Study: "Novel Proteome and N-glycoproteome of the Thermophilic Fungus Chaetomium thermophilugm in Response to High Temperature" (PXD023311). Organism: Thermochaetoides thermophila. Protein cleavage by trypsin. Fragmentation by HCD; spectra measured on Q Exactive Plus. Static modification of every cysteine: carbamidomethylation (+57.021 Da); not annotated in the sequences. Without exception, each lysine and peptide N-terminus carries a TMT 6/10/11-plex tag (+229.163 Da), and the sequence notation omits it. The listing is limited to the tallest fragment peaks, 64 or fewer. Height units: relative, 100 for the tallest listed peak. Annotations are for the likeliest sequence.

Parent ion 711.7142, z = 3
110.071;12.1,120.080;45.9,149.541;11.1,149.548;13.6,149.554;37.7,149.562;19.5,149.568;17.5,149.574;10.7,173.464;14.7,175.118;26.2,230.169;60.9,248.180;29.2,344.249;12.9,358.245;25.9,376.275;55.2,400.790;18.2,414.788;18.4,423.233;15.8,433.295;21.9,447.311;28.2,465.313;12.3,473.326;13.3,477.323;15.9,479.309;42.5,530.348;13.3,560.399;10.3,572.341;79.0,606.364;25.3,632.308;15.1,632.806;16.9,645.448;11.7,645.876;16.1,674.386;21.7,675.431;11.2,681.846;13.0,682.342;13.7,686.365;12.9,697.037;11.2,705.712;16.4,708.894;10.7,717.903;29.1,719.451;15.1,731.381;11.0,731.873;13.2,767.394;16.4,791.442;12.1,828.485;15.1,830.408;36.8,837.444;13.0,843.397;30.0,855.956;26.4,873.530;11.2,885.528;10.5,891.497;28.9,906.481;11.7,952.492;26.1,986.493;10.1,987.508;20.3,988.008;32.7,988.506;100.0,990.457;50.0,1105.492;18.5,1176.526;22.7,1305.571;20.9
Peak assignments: no assignments
ID: none found
Neutral mass: 2132.121 Da